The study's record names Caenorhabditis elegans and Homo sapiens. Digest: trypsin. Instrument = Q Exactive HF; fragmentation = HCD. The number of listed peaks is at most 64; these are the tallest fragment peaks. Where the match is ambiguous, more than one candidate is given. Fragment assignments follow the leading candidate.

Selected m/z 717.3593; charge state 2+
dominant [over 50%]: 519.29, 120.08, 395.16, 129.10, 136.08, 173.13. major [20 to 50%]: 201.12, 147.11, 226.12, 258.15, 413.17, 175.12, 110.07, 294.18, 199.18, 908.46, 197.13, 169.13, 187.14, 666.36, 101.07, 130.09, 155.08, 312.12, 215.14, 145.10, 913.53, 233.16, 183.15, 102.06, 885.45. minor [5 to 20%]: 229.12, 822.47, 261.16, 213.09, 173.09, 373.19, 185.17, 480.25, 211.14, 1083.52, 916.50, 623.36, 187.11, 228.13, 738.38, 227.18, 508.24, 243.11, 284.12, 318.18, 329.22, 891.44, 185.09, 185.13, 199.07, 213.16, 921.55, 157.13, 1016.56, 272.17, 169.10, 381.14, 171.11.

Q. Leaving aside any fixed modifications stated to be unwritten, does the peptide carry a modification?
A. Yes. Modification list: cyclisation to pyroglutamate on the N-terminus.

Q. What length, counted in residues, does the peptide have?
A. It contains 12 residues.

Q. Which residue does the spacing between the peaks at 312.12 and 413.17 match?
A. A gap of 101.05 fits threonine (T), residue mass 101.05.

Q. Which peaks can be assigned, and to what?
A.
| m/z | ion |
|---|---|
| 101.07 | immonium Q |
| 102.06 | immonium E |
| 120.08 | immonium F |
| 129.10 | y1-H2O |
| 130.09 | y1-NH3 |
| 147.11 | y1 |
| 213.09 | a2 |
| 284.12 | a3 |
| 294.18 | y2 |
| 312.12 | b3 |
| 373.19 | internal-QFP |
| 395.16 | b4-H2O |
| 413.17 | b4 |
| 508.24 | b5-H2O |
| 519.29 | y4 |
| 666.36 | y5 |
| 891.44 | y7-NH3 |
| 908.46 | y7 |

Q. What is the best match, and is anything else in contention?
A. [Gln->pyro-Glu]-QEATINQFPQFK (confident, 99%)

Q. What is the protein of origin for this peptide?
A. Epoxide hydrolase (CELE_W01A11.1, Q23068, Caenorhabditis elegans), residues 109 to 120.